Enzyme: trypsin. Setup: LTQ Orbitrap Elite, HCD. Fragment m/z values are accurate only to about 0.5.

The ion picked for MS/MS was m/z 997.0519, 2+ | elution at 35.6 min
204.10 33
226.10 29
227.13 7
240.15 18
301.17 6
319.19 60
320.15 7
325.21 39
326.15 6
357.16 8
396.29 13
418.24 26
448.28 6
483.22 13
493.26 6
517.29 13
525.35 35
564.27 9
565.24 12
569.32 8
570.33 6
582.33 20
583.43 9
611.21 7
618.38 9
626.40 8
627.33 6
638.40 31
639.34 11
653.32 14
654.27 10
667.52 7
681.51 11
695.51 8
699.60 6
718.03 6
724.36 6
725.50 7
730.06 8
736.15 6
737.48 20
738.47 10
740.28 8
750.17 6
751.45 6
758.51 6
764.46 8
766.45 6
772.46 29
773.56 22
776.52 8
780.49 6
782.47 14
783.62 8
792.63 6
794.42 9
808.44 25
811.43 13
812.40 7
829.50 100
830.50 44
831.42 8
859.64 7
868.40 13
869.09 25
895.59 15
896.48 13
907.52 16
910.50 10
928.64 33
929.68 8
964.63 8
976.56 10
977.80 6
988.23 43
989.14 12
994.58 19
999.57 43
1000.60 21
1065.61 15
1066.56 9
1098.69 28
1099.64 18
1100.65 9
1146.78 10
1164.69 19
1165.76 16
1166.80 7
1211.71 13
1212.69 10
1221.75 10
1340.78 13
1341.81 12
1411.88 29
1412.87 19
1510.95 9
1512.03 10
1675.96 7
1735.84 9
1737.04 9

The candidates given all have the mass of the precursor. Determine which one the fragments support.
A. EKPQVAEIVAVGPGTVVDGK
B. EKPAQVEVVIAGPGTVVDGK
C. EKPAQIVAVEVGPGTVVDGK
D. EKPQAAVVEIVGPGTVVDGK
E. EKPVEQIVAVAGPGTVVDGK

A, that is, EKPQVAEIVAVGPGTVVDGK. The counts of b and y ions that match are 27 for A, 18 for B, 18 for C, 19 for D and 17 for E.

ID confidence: confident, 99%
Peaks accounted for:
204.10,y2
319.19,y3
418.24,y4
517.29,y5
618.38,y6
772.46,y8
829.50,y9
928.64,y10
999.57,y11
1098.69,y12
1211.71,y13
1340.78,y14
1411.88,y15
1510.95,y16
483.22,b4
582.33,b5
653.32,b6
782.47,b7
895.59,b8
994.58,b9
1065.61,b10
1164.69,b11
1221.75,b12
301.17,y3-H2O
811.43,y9-H2O
910.50,y10-H2O
859.64,y18-H2O 2+
240.15,b2-H2O
564.27,b5-H2O
565.24,b5-NH3
764.46,b7-H2O
976.56,b9-H2O
988.23,prec-H2O 2+
583.43,b5 iso1
783.62,b7 iso1
830.50,y9 iso1
929.68,y10 iso1
1000.60,y11 iso1
1066.56,b10 iso1
1099.64,y12 iso1
1165.76,b11 iso1
1212.69,y13 iso1
1341.81,y14 iso1
1412.87,y15 iso1
1512.03,y16 iso1